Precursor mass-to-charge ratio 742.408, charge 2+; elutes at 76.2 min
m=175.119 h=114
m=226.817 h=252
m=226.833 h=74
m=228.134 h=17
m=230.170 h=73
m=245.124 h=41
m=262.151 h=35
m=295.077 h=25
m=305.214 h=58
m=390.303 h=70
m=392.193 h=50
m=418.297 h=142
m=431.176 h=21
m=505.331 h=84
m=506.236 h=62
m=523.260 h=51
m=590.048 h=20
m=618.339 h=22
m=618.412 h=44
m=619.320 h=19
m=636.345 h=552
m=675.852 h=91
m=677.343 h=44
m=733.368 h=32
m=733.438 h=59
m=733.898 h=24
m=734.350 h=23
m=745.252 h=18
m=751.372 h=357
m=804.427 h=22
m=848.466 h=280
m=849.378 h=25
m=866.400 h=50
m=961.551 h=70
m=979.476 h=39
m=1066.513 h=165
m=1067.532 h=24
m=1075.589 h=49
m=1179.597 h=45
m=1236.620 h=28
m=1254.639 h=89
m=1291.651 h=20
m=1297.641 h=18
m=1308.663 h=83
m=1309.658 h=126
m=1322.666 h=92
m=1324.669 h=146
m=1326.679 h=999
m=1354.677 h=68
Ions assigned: y1 (175.12), int. IN (228.13), y2-17 (245.12), y2 (262.15), whole tag (305.21), a1 (390.30), y3-17 (392.19), b1 (418.30), int. SIDD (431.18), b2 (505.33), y4-17 (506.24), y4 (523.26), y5-18 (618.34), b3 (618.41), y5-17 (619.32), y5 (636.35), y6-18 (733.37), b4 (733.44), precursor-17^2+ (733.90), y6-17 (734.35), y6 (751.37), b5 (848.47), y7-17 (849.38), y7 (866.40), b6 (961.55), y8 (979.48), y9 (1066.51), b7 (1075.59)
Leading candidate: [TMTpro]-LSIDDINFSR [confident, 99%]
Elemental formula: C59[13C]7H107N15[15N]2O21; Matched intensity: 52%; Backbone bonds with an ion: 9 of 9; Protein: Trypsin (Bd0629, Q6MQ55); Protein positions: 181-190; Observed mass: 1482.801 Da; Order not shown by the fragments: none

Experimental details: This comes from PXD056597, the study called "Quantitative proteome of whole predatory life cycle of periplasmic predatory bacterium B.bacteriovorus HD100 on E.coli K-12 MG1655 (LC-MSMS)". In terms of species, the sample is from Bdellovibrio bacteriovorus HD100. Recorded for this sample: strain: HD100 and K-12 MG1655; material: cell pellet; genotype: wild type; medium: Ca/HEPES buffer. Proteolysis: trypsin. Instrument used: Orbitrap Fusion Lumos.